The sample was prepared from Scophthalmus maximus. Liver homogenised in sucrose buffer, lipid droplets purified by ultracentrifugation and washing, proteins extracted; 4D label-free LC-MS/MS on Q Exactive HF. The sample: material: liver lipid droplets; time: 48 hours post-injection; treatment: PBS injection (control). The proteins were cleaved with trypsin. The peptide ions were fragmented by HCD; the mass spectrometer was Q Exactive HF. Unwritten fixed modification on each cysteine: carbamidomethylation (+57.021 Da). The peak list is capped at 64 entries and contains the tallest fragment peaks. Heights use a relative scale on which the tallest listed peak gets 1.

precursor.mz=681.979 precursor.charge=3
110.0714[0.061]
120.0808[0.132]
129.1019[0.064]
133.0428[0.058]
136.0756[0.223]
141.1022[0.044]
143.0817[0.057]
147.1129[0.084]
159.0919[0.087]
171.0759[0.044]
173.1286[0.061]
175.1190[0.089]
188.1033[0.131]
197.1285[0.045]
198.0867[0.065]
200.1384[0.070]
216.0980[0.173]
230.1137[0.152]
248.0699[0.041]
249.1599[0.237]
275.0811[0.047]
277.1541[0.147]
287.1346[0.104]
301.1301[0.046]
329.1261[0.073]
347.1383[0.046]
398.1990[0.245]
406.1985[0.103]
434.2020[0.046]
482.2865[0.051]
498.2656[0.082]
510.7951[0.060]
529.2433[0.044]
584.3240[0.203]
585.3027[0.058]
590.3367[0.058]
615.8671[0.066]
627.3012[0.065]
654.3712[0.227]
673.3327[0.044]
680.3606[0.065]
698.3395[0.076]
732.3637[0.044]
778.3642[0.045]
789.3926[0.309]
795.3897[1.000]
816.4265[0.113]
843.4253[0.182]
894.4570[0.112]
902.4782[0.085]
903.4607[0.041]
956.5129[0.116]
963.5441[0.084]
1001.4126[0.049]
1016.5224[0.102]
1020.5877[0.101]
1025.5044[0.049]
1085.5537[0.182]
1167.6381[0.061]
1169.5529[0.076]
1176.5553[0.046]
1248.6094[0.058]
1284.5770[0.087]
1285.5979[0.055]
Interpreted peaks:
175.12: y1
627.30: y4
698.34: y5
795.39: y6
398.20: y6^2
894.46: y7
1025.50: y8
1169.55: y10
1284.58: y11
216.10: b2
347.14: b3
778.36: y6-NH3
198.09: b2-H2O
329.13: b3-H2O
1001.41: b9-H2O
188.10: a2
529.24: int. WNLD
110.07: imm(H)
159.09: imm(W)
Possible peptides:
- NTMWNLDGSMVPAEWHR [99%]
PTMs: none | Chemical formula: C89H130N26O26S2 | Calculated mass: 2042.9091 Da | Matched intensity: 37% | Bond coverage: 10 of 16 | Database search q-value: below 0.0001 | Source protein: NADH dehydrogenase [ubiquinone] 1 alpha subcomplex subunit 12 (NDUFA12, A0A2U9B395)
Likely interfering peptide: IYEIYSDFALK, 2+, precursor 681.36. Ions: y1 147.11, b2 277.15, b3 406.20, y6 680.36, y7 843.43, y8 956.51, y9 1085.55, y10 1248.61